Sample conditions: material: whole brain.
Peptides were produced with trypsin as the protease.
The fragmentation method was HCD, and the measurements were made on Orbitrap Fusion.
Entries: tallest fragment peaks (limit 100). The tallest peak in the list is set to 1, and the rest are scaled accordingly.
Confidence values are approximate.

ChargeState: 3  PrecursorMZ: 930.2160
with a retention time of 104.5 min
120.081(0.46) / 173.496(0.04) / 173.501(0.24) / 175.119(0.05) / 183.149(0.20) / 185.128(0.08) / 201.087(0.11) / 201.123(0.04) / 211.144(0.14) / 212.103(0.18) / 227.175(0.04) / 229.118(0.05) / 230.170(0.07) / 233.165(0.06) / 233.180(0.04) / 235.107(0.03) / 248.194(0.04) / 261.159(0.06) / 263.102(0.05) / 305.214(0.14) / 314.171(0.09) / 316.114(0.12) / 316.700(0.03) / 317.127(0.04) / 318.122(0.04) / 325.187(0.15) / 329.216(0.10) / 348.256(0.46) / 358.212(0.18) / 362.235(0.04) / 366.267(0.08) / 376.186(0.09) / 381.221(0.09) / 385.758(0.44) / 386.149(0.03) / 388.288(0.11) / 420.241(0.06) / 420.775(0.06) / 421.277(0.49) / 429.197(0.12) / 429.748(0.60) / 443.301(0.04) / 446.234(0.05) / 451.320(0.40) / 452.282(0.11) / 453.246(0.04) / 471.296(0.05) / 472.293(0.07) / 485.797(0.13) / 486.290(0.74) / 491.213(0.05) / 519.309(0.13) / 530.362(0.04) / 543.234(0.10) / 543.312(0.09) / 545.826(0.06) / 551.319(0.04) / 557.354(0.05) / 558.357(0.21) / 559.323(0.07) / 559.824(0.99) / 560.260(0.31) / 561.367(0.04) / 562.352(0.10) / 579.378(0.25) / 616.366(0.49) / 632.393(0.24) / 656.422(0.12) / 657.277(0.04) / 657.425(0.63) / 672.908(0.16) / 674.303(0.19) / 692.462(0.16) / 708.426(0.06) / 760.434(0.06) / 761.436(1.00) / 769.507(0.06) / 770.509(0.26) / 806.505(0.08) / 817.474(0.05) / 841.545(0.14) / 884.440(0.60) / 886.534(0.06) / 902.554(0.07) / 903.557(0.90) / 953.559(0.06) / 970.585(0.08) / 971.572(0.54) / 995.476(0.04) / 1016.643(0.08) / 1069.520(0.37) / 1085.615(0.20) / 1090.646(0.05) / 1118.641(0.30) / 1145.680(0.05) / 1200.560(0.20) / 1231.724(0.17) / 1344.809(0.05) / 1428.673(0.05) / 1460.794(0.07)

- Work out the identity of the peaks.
  y1 +K(+304.21): 451.320
y2 +Q: 579.378
y3 +I: 692.462
y4 +N: 806.505
y5 +P: 903.557
y5++: 452.282
y6 +I: 1016.643
y7 +E: 1145.680
b1 +(+304.21)-D: 420.241
b2 +V: 519.309
b3 +I: 632.393
b4 +E: 761.436
b6 +PL: 971.572
b7 +F: 1118.641
b8 +L: 1231.724
b9 +L: 1344.809
y2-H2O: 561.367
y2-NH3: 562.352
y5-NH3: 886.534
b6-H2O: 953.559
a7: 1090.646
internal-LAE: 314.171
internal-IPN: 325.187
internal-PLF: 358.212
internal-AEVE: 429.197
internal-PNIQ: 453.246
internal-PLFL: 471.296
immonium F: 120.081
tag ion: 305.214

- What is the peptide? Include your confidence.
  * (+304.21)-DVIEPLFLLAEVEIPNIQK(+304.21)	near certain

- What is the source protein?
  Rho GTPase-activating protein 44 (Arhgap44, F1LQX4), residues 119 to 137 (shared; other genes: 1).

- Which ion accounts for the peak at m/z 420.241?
  The signal at m/z 420.241 corresponds to b1, namely the first residue (D), charge 1+.

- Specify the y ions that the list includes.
  y1, y2, y3, y4, y5, y6 and y7.

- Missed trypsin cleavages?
  The peptide contains none.